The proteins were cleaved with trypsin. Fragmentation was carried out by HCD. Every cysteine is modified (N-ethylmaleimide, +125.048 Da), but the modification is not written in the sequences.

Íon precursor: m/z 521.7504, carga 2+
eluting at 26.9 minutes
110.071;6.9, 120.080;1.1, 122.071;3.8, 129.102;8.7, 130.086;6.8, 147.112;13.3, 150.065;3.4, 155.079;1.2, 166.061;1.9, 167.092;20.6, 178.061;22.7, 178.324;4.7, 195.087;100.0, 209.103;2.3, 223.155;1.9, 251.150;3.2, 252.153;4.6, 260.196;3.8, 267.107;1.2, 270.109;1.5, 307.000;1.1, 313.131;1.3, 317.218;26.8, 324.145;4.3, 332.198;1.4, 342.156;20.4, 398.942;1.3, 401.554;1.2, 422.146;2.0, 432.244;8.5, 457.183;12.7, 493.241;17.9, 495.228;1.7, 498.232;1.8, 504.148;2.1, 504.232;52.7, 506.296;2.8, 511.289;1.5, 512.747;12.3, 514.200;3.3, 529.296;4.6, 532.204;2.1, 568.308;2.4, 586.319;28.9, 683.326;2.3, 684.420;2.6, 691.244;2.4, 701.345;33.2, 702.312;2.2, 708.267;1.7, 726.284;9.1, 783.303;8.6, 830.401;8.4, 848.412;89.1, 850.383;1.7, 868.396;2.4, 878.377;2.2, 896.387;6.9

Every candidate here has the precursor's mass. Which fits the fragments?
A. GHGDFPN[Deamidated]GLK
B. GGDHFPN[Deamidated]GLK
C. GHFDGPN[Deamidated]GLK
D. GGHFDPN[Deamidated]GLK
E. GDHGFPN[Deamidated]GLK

GHFDGPN[Deamidated]GLK, labeled C. Matching the b and y ions to the spectrum gives 12 for A, 10 for B, 16 for C, 10 for D and 10 for E.

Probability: 99%
Explained peaks: imm. H 110.071, imm. F 120.080, y1-H2O+ 129.102, y1-NH3+ 130.086, y1+ 147.112, a2+ 167.092, b2+ 195.087, y2+ 260.196, int(DGP) 270.109, y3+ 317.218, b3-H2O+ 324.145, b3+ 342.156, y4+ 432.244, b4+ 457.183, y9++ 493.241, parent-H2O++ 512.747, b5+ 514.200, y5+ 529.296, y6+ 586.319, y7+ 701.345, b7-H2O+ 708.267, b7+ 726.284, b8+ 783.303, y8-H2O+ 830.401, y8+ 848.412, a9+ 868.396, b9-H2O+ 878.377, b9+ 896.387